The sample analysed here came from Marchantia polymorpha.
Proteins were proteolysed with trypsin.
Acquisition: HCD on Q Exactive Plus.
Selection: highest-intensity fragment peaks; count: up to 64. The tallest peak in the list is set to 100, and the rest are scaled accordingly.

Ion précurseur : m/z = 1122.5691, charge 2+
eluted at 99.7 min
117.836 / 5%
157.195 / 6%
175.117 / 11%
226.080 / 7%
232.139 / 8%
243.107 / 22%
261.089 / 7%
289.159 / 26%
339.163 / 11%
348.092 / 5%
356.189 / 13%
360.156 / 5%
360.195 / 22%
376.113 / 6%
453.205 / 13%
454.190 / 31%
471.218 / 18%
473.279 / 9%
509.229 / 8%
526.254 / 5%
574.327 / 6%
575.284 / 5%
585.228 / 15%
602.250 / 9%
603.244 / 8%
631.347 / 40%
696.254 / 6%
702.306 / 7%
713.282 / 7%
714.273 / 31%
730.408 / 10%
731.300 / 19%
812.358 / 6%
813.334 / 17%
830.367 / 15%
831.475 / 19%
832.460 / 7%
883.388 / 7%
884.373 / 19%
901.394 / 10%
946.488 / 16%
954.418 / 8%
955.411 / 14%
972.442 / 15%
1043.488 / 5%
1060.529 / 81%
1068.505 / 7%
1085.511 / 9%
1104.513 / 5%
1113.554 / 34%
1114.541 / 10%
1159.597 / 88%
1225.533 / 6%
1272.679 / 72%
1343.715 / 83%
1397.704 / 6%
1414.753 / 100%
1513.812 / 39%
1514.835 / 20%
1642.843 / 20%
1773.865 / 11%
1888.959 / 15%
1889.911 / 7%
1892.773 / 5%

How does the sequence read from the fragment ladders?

A precursor at m/z 1122.5691 with charge 2+ means a neutral mass of 2243.124 Da.

In the y series, reading runs from the C-terminus and begins at water plus a proton (19.018):
y1 175.117: +156.099 = R
y2 232.139: +57.022 = G
y3 289.159: +57.020 = G
y4 360.195: +71.036 = A
y5 473.279: +113.084 = L/I
y6 574.327: +101.048 = T
y7 631.347: +57.020 = G
y8 730.408: +99.061 = V
y10 946.488: +216.080 = possibly D + T, or E + S
y11 1060.529: +114.041 = N
y12 1159.597: +99.068 = V
y13 1272.679: +113.082 = L/I
y14 1343.715: +71.036 = A
y15 1414.753: +71.038 = A
y16 1513.812: +99.059 = V
y17 1642.843: +129.031 = E
Going from the last y ion to the whole peptide (MH+): 601.29 = residues not identified by this step

b ladder from the N-terminus, baseline proton = 1.007:
b2 243.107: +242.100 = possibly N + Q
b3 356.189: +113.082 = L/I
b4 471.218: +115.029 = D
b5 602.250: +131.032 = M
b6 731.300: +129.050 = E
b7 830.367: +99.067 = V
b8 901.394: +71.027 = A
b9 972.442: +71.048 = A
b10 1085.511: +113.069 = L/I

These singly charged ions give only part of the sequence: [gap 242.100]LDMEVAALVN[gap 216.080]VGTLAGGR. Each L may be isoleucine.

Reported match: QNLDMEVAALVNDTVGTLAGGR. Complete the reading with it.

QN weighs 242.102, for the gap of 242.100.
DT weighs 216.075, for the gap of 216.080.
Calculated mass 2243.122 Da; observed 2243.124 Da.

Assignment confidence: very strong, 99%
Annotation: 1414.753 = y15; 1159.597 = y12; 1343.715 = y14; 1060.529 = y11; 1272.679 = y13; 631.347 = y7; 1513.812 = y16; 1113.554 = prec-H2O 2+; 714.273 = b6-NH3; 454.190 = b4-NH3; 289.159 = y3; 243.107 = b2; 360.195 = y4; 1642.843 = y17; 731.300 = b6; 884.373 = b8-NH3; 471.218 = b4; 813.334 = b7-NH3; 946.488 = y10; 585.228 = b5-NH3; 830.367 = b7; 972.442 = b9; 955.411 = b9-NH3; 356.189 = b3; 453.205 = b4-H2O; 339.163 = b3-NH3; 175.117 = y1; 901.394 = b8; 730.408 = y8; 602.250 = b5; 473.279 = y5; 1085.511 = b10; 232.139 = y2; 954.418 = b9-H2O; 1068.505 = b10-NH3; 226.080 = b2-NH3; 713.282 = b6-H2O; 261.089 = int. ME; 883.388 = b8-H2O; 812.358 = b7-H2O; 376.113 = int. DME; 574.327 = y6; 360.156 = int. LDM